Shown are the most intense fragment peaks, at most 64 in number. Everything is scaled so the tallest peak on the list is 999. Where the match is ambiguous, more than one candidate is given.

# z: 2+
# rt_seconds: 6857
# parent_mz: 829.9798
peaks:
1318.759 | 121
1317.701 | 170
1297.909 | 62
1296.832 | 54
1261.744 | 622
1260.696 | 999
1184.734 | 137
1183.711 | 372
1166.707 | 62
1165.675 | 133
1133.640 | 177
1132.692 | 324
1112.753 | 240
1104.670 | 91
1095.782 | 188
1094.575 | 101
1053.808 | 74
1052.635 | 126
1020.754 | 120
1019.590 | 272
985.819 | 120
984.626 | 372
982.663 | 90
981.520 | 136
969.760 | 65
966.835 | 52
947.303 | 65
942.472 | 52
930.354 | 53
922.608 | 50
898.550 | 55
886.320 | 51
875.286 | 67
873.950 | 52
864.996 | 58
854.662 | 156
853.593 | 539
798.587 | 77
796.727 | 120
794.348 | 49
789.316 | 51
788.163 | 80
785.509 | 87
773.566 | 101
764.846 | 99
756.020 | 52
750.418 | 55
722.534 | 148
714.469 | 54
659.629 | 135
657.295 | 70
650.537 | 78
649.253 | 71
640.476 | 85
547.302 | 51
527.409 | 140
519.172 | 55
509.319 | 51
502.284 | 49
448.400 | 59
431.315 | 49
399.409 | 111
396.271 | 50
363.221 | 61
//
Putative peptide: AGYALAQMGRLKGPLL
Posterior probability: 90%
PTMs: none
Elemental formula: C75H127N21O19S
Precursor error: +6.8 ppm
Explained intensity: 32%
Bonds covered: 8 of 15
Protein: Complement C3 (C3, P01024)
Location: 1192-1207
Precursor neutral mass: 1657.945 Da
Residues the ladder does not order: A1-A4, G9-R10, L11-K12, P14-L16
Annotated peaks:
int. LKGP	396.271
b6	547.302
y6	640.476
y8	853.593
y9	984.626
y11-17	1166.707
y11	1183.711
b12	1260.696
y12	1296.832
b13	1317.701

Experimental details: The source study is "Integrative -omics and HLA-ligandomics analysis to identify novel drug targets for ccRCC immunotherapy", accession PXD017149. Sampled organism(s): Homo sapiens. Recorded for this sample: material: tumor tissue; clinical group: clear cell renal cell carcinoma; extract: HLA class II peptides (Tü39 and L243 immunoprecipitation). Enzyme: none (no digestion step). These are CID spectra acquired on LTQ Orbitrap.